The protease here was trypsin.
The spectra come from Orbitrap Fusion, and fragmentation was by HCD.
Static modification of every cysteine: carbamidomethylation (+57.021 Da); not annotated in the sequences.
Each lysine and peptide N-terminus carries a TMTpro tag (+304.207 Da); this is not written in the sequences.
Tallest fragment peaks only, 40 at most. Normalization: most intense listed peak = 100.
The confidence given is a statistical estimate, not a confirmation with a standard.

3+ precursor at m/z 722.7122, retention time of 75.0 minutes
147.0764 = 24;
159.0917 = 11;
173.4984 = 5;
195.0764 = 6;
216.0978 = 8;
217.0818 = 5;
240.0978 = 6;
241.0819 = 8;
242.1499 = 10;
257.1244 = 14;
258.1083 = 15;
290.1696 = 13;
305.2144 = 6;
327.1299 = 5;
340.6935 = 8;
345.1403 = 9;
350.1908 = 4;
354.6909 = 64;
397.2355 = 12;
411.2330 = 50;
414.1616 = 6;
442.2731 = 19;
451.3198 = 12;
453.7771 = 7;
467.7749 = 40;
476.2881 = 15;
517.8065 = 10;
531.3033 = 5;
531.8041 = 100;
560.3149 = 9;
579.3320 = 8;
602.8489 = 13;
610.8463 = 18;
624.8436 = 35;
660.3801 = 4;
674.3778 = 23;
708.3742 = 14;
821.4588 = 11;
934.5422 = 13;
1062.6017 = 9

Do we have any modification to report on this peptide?
No, there is none to report.

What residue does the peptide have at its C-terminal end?
It is glutamine (Q).

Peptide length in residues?
Its length is 15 residues.

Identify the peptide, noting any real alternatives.
HHEILQWVLQTDSQQ, secure

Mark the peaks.
147.0764 -> y1; 159.0917 -> imm. W; 216.0978 -> internal SQ; 217.0818 -> internal TD; 242.1499 -> internal LQ; 257.1244 -> y2-18; 258.1083 -> y2-17; 290.1696 -> b2^2+; 305.2144 -> whole tag; 345.1403 -> y3-17; 354.6909 -> b3^2+; 411.2330 -> b4^2+; 442.2731 -> b1; 467.7749 -> b5^2+; 531.8041 -> b6^2+; 579.3320 -> b2; 624.8436 -> b7^2+; 674.3778 -> b8^2+; 708.3742 -> b3; 821.4588 -> b4; 934.5422 -> b5; 1062.6017 -> b6